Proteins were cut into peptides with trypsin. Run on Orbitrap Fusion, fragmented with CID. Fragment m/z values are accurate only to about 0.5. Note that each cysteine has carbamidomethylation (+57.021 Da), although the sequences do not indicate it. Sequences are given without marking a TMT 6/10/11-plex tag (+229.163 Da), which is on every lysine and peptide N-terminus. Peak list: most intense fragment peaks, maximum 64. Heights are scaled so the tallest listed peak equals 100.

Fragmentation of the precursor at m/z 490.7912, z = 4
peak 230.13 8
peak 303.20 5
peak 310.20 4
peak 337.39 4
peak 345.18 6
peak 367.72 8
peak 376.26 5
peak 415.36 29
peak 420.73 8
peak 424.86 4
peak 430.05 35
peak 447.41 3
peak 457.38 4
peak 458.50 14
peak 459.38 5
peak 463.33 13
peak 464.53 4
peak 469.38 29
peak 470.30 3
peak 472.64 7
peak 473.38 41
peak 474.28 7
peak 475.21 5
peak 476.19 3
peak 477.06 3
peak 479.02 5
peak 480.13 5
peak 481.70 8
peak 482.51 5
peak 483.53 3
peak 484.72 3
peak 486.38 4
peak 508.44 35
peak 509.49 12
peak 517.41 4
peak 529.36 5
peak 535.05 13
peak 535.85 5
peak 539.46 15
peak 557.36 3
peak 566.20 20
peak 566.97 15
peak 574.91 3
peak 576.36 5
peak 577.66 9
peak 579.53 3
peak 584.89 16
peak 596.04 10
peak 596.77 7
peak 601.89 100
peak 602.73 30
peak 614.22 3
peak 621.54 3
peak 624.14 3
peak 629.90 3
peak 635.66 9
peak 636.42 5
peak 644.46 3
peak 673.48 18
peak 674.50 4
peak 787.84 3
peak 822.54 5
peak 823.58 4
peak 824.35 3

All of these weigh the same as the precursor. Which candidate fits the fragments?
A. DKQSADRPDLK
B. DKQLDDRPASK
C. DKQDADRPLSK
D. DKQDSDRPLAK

Answer: C, DKQDADRPLSK.

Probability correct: 0.99
Peak labels:
m/z 376.26: y1
m/z 463.33: y2
m/z 576.36: y3
m/z 673.48: y4
m/z 415.36: y5(2+)
m/z 508.44: y7(2+)
m/z 629.90: y9(2+)
m/z 539.46: y10(3+)
m/z 345.18: b1
m/z 430.05: b7(3+)
m/z 566.20: y8(2+) or b6(2+)